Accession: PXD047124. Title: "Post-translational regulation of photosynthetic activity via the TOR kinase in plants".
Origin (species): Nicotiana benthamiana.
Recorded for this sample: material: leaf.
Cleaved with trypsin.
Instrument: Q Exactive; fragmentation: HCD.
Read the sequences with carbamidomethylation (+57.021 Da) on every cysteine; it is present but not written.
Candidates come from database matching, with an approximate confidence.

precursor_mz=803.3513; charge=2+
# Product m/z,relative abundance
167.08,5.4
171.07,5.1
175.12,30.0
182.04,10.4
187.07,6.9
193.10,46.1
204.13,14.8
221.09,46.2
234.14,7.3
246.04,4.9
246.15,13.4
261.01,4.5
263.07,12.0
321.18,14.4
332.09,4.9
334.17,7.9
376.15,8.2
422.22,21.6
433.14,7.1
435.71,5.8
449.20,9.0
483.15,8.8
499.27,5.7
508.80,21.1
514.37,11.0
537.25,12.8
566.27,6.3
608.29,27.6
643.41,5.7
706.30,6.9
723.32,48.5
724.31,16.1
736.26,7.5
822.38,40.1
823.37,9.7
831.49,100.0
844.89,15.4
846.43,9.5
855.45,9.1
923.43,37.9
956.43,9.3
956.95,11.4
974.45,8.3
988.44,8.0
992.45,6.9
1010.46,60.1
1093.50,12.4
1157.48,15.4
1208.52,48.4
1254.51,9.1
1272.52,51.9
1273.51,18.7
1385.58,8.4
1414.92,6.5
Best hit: GYIDM[+15.9949]STVDADTSSK - firm, 99%
Modifications: oxidation on M5 | Error: +0.3 ppm | Intensity explained: 58% | Bond coverage: 12 of 14 | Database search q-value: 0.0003 | Neutral mass: 1604.688 Da | Residues the ladder does not order: G1-Y2, S14-K15
Ions assigned:
* 1010.46 = y(10)
* 1272.52 = y(12)
* 723.32 = y(7)
* 1208.52 = y(12)-CH4SO
* 221.09 = b(2)
* 193.10 = a(2)
* 822.38 = y(8)
* 923.43 = y(9)
* 608.29 = y(6)
* 422.22 = y(4)
* 1157.48 = y(11)
* 321.18 = y(3)
* 537.25 = y(5)
* 1093.50 = y(11)-CH4SO
* 263.07 = DM[+15.9949] internal
* 1254.51 = y(12)-H2O
* 449.20 = b(4)
* 376.15 = IDM[+15.9949] internal
* 334.17 = b(3)
* 234.14 = y(2)
* 706.30 = y(7)-NH3
* 187.07 = DA internal
* 992.45 = y(10)-H2O